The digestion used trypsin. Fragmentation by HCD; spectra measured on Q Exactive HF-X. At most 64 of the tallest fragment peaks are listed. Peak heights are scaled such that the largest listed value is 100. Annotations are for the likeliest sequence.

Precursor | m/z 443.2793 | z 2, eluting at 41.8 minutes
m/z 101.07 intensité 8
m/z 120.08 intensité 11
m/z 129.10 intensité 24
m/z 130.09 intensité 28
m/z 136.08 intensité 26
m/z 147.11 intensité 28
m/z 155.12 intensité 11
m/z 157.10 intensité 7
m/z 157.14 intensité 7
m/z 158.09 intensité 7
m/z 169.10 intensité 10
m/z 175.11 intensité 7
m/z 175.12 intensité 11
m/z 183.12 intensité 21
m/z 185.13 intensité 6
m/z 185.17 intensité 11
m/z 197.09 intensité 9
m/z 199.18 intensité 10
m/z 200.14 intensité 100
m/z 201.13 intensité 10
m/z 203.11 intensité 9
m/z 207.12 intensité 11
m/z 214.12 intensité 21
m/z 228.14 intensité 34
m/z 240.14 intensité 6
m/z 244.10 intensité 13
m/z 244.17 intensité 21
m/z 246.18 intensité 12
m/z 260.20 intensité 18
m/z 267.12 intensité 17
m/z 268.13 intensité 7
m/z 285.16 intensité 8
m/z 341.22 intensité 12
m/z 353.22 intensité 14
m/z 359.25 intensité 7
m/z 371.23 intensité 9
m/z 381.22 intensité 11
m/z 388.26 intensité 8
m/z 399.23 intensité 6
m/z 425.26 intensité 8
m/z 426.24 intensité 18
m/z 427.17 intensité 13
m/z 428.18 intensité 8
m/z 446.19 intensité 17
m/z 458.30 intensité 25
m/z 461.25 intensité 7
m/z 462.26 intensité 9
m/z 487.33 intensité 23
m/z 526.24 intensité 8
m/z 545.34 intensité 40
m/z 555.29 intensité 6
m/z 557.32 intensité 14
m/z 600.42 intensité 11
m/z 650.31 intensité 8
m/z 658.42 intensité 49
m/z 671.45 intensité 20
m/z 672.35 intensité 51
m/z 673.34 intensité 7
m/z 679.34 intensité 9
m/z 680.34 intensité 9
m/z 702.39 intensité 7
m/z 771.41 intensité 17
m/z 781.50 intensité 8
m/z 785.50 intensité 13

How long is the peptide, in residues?
Peptide length = 8 residues.

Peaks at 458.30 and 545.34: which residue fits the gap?
The observed gap, 87.04, agrees with the residue mass of serine (S), 87.03.

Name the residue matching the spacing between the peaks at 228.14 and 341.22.
Taking the difference yields 113.08, in agreement with leucine or isoleucine (L/I), residue mass 113.08.

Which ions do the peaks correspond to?
ion	m/z
y1 +K	147.11
y2 +I	260.20
y4 +PT	458.30
y5 +S	545.34
y6 +I	658.42
b2 +NL	228.14
b3 +I	341.22
y1-18	129.10
y1-17	130.09
a2	200.14
int ISPT	399.23

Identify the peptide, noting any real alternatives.
NLISPTIK
Certainty: high, 98%

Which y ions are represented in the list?
y1, y2, y4, y5 and y6.

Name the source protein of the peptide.
FAD-dependent oxidoreductase (KII88_06195, A0AB35G018, Leuconostoc gelidum), residues 312 to 319.

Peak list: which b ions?
b2 and b3.

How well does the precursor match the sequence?
Against the calculated m/z of 443.2738, the error is +12.3 ppm.